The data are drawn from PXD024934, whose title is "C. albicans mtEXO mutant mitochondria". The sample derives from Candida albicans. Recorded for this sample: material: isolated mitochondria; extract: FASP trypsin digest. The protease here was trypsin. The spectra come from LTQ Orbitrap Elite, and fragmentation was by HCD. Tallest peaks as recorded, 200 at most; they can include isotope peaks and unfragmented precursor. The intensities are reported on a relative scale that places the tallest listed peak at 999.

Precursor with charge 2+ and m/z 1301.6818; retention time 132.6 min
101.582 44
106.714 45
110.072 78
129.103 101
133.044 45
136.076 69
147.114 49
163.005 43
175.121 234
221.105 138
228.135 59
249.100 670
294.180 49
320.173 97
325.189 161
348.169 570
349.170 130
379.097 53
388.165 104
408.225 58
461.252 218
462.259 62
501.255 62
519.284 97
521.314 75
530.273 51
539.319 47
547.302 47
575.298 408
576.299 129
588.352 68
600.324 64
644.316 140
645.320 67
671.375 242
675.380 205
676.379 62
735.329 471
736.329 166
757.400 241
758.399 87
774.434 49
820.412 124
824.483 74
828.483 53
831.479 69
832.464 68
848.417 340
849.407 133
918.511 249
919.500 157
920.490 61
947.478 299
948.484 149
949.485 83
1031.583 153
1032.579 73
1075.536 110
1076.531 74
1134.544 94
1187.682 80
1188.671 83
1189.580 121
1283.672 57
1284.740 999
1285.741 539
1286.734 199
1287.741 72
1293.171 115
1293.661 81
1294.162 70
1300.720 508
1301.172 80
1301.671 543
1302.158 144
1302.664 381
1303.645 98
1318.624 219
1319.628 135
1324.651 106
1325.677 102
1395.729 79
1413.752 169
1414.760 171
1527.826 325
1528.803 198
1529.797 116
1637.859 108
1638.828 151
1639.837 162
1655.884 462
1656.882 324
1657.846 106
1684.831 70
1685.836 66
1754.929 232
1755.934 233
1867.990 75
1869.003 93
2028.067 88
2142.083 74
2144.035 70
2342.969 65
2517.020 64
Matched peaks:
110.072	imm(H)
133.044	imm(C(cam))
175.121	y1
221.105	a2
228.135	int. LN
249.100	b2
320.173	a3
348.169	b3
349.170	b3 M+1
388.165	int. LNC(cam)
461.252	b4
462.259	b4 M+1
501.255	int. LNC(cam)L
547.302	a5
575.298	b5
576.299	b5 M+1
588.352	y6
675.380	y7
676.379	y7 M+1
735.329	b6
736.329	b6 M+1
774.434	y8
831.479	y9
848.417	b7
918.511	y10
947.478	b8
948.484	b8 M+1
949.485	b8 M+2
1031.583	y11
1032.579	y11 M+1
1075.536	b9
1076.531	b9 M+1
1187.682	y13
1189.580	b10
1284.740	y14
1285.741	y14 M+1
1286.734	y14 M+2
1287.741	y14 M+3
1293.171	prec-NH3^2
1318.624	b11
1319.628	b11 M+1
1413.752	y15
1414.760	y15 M+1
1527.826	y16
1637.859	y17-H2O
1638.828	y17-NH3
1639.837	y17-NH3 M+1
1655.884	y17
1656.882	y17 M+1
1684.831	b15
1685.836	b15 M+1
1754.929	y18
1755.934	y18 M+1
1867.990	y19
1869.003	y19 M+1
2028.067	y20
2142.083	y21
Possible identities:
1. (pyro)-QHVLNC(cam)LVQNEPGVLSGVSGTLAAR (99%)
Share of listed intensity explained: 67%; Cleavages seen: 18 of 24; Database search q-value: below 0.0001; Protein: Acetolactate synthase regulatory subunit (ILV6, A0A1D8PLB7); Residues: 74-98; Taxon: Candida albicans; Measured neutral mass: 2601.349 Da